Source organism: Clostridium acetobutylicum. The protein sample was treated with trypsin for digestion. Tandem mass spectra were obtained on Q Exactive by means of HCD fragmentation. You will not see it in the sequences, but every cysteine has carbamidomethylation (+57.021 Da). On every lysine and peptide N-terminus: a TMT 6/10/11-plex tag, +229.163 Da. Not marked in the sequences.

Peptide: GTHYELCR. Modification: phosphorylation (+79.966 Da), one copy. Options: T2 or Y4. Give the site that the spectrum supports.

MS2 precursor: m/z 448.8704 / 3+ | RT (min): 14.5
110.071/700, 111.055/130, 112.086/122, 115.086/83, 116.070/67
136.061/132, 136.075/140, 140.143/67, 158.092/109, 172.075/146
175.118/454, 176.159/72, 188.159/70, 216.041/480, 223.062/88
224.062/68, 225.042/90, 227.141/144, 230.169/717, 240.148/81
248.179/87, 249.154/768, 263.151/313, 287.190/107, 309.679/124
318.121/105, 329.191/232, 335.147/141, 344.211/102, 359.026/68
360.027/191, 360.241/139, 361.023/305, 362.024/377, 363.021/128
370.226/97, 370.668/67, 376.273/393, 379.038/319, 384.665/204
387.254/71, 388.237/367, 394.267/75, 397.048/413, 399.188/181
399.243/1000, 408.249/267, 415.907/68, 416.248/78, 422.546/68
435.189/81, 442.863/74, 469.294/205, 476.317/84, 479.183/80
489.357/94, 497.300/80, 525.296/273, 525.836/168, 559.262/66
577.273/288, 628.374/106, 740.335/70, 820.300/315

The evidence from b3++ at 263.151, b2 at 388.237 and y5 at 820.300 fits Y4 and not T2. It is on Y4, making the peptide GTHY(ph)ELCR.

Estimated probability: 99%
Labelled peaks: immonium H (110.071), immonium R-NH3 (112.086), immonium Y (136.075), y1-NH3 (158.092), y1 (175.118), immonium Y(ph) (216.041), intact tag (230.169), b3++ (263.151), b1 (287.190), y2-NH3 (318.121), y2 (335.147), a2 (360.241), b2-H2O (370.226), b4++ (384.665), b2 (388.237), precursor-H2O+++ (442.863), y6++ (479.183), a3 (497.300), b3 (525.296), y4-H2O (559.262), y4 (577.273), y5 (820.300)